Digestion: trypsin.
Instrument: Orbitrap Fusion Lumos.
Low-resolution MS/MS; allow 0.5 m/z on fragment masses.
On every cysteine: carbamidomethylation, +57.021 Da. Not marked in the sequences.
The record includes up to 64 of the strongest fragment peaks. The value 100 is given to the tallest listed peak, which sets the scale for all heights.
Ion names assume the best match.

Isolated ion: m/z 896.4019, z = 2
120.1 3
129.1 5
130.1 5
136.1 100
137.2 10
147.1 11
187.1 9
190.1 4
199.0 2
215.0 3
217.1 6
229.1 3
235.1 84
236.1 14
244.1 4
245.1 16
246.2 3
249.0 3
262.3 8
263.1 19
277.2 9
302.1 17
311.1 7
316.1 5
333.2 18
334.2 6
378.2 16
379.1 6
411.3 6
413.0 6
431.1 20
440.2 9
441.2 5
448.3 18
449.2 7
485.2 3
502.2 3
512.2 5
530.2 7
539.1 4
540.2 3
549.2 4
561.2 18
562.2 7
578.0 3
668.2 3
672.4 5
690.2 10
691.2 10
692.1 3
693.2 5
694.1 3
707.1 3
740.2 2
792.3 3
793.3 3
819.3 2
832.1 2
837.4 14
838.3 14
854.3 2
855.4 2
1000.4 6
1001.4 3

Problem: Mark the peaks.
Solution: 147.1 -> y1 | 333.2 -> y3 | 448.3 -> y4 | 561.2 -> y5 | 690.2 -> y6 | 837.4 -> y7 | 1000.4 -> y8 | 263.1 -> b2 | 378.2 -> b3 | 693.2 -> b6 | 792.3 -> b7 | 129.1 -> y1-H2O | 130.1 -> y1-NH3 | 244.1 -> y2-H2O | 316.1 -> y3-NH3 | 431.1 -> y4-NH3 | 672.4 -> y6-H2O | 819.3 -> y7-H2O | 235.1 -> a2 | 245.1 -> y2-NH3 or b2-H2O | 120.1 -> imm F | 449.2 -> y4 isotope | 562.2 -> y5 isotope | 1001.4 -> y8 isotope

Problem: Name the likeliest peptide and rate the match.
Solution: YVDEGEVYFELDADK - 0.99

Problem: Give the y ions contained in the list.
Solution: y1, y3, y4, y5, y6, y7 and y8.